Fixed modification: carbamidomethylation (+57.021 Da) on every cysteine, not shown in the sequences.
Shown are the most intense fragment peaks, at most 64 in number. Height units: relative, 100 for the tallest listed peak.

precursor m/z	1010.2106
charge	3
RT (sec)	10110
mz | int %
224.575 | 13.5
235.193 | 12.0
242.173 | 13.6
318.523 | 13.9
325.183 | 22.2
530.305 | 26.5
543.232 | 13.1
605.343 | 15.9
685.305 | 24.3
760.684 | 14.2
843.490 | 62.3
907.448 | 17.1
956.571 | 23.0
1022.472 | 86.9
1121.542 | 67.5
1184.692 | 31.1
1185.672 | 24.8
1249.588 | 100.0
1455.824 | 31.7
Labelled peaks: 843.490 is y7, 956.571 is y8 +L, 1184.692 is y10 +DL, 1455.824 is y13 +TGL, 605.343 is b6, 907.448 is b9 +CAA, 1022.472 is b10 +D, 1121.542 is b11 +V, 1249.588 is b12 +Q, 530.305 is b5-H2O
Interpretation: (+26.02)-AHVTLGCAADVQPVQTGLDLLDILQQVK 35%
Precursor neutral mass: 3027.610 Da

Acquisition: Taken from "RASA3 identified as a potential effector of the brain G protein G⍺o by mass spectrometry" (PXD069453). organism=Mus musculus. The proteins were cleaved with trypsin. Instrument used: Q Exactive Plus. Fragmentation used: HCD.